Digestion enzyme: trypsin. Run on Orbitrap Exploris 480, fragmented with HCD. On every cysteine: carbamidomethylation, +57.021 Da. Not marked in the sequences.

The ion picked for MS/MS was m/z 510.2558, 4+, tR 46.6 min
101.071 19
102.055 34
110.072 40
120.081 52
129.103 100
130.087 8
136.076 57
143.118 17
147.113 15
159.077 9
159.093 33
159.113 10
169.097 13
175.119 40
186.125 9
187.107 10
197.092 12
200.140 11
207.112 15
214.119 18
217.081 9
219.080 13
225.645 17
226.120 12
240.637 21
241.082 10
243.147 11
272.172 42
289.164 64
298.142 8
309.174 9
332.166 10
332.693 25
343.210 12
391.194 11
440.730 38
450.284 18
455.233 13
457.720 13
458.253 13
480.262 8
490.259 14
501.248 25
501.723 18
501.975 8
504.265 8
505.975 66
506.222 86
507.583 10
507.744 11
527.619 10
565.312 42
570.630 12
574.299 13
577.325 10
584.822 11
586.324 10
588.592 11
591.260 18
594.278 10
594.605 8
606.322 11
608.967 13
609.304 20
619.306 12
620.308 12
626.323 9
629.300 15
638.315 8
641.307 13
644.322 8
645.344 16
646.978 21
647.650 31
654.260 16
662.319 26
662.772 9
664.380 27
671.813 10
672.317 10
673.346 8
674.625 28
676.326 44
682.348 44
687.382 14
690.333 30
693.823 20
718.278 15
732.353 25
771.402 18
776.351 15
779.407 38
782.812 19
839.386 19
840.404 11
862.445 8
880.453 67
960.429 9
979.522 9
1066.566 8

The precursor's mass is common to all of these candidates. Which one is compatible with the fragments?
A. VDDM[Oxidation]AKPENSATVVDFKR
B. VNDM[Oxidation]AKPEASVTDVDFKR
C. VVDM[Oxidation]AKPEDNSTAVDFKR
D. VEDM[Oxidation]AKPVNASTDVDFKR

Final answer: B, VNDM[Oxidation]AKPEASVTDVDFKR. Series b and y, matched ions: 7 for A, 17 for B, 8 for C and 11 for D.

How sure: 99%
Assigned peaks:
ion	m/z
y1	175.119
y3	450.284
y3++	225.645
y4	565.312
y5	664.380
y5++	332.693
y6	779.407
y7	880.453
y7++	440.730
y8	979.522
y9	1066.566
y12++	682.348
y12+++	455.233
y15+++	570.630
y16+++	608.967
y17+++	646.978
b2	214.119
y7-H2O	862.445
y12-H2O++	673.346
b2-NH3	197.092
a2	186.125
internal PEA	298.142
imm(E)	102.055
imm(F)	120.081
y16+++ isotope	609.304